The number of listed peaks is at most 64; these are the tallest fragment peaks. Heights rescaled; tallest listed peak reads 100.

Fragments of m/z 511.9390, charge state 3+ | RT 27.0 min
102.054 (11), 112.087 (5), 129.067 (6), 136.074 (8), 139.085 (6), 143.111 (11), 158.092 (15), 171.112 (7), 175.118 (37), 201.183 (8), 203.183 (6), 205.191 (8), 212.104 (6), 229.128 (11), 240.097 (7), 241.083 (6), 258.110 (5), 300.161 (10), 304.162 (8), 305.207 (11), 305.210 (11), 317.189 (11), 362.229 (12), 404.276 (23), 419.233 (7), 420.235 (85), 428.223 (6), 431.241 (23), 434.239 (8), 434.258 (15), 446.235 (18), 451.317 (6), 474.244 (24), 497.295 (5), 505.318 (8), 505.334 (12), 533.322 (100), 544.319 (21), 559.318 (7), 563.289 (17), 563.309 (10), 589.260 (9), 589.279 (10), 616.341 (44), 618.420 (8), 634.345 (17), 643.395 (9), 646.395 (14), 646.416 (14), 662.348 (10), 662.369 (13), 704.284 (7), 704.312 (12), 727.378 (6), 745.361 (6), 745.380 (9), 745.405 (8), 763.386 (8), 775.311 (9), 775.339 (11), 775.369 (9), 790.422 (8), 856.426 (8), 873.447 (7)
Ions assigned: 112.087 immonium R-NH3, 158.092 y1-NH3, 175.118 y1, 229.128 y2-NH3, 431.241 y4, 434.258 b1, 544.319 y5, 563.289 b2, 616.341 b3-H2O, 634.345 b3, 643.395 y6, 745.361 b4-H2O, 763.386 b4, 873.447 b5-H2O
Putative peptide: (itraq8)-EEAEQVLGQAR (99%)
Modified residues: an iTRAQ 8-plex tag on the N-terminus
Molecular formula: C57[13C]7H108N19[15N]O23
Precursor error: -9.7 ppm
From protein: Dystrophin (DMD, A0ABI7Z5W7)
Species: Felis catus
Neutral mass: 1532.795 Da
Order not fixed by the main ion series: G8-A10

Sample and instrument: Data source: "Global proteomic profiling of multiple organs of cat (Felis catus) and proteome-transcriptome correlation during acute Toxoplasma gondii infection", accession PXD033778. The sample was taken from Felis catus. Sample conditions: time: 7 days post-infection. The sample was digested using trypsin. The data come from TripleTOF 5600.